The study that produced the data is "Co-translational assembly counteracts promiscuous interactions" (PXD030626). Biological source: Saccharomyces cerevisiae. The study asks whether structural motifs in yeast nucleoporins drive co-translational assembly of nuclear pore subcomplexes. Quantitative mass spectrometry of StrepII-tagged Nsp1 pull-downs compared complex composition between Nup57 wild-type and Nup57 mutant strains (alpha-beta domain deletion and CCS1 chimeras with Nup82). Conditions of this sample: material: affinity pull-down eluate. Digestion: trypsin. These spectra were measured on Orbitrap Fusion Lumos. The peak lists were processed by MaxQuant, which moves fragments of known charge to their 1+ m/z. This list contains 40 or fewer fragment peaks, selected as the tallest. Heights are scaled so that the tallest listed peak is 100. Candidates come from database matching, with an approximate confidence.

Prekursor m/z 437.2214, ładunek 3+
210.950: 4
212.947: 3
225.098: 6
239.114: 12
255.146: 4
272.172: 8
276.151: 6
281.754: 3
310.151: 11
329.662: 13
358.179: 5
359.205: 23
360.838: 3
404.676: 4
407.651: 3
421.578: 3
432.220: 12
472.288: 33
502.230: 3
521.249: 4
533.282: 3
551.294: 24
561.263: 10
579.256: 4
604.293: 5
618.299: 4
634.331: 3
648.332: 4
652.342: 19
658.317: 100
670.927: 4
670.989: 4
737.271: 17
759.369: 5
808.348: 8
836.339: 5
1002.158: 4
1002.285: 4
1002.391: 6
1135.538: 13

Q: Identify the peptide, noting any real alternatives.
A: THAQITPEQER (high)

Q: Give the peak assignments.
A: 658.317: y5; 551.294: b5; 652.342: b6; 1135.538: b10; 329.662: y5++; 239.114: b2; 432.220: y3; 310.151: b3; 561.263: y4; 276.151: b5++; 759.369: y6; 634.331: b6-H2O; 533.282: b5-H2O